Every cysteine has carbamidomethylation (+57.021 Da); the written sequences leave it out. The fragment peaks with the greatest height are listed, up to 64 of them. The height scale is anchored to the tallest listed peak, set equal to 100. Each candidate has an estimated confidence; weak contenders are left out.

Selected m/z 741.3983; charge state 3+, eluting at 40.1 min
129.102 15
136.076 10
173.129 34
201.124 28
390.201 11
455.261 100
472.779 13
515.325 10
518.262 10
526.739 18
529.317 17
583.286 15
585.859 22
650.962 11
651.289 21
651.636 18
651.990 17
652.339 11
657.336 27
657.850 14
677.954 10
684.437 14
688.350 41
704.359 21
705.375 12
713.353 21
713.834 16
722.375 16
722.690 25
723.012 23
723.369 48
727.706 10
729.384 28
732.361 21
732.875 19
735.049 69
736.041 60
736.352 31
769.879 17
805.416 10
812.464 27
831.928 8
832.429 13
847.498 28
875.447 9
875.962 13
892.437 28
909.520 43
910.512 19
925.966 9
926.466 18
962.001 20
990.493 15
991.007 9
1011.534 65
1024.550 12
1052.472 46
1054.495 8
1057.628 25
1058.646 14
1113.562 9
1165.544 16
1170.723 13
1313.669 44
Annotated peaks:
812.464	y7
909.520	y8 +P
455.261	y8^2+
1024.550	y9 +D
962.001	y17^2+
1011.534	y18^2+ +V
201.124	b2 +TV
1313.669	b12
657.336	b12^2+
173.129	a2
Best candidate: TVVSIRGIQDEDPPDAQLLR, highly likely
Mods: none
Neutral mass: 2221.173 Da
Residues whose order the peaks leave open: T1-V2, S4-E11, P14-R20

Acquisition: Recorded for this sample: run type: standard. Fragment ions were generated by HCD. The sample consists of synthetic peptides.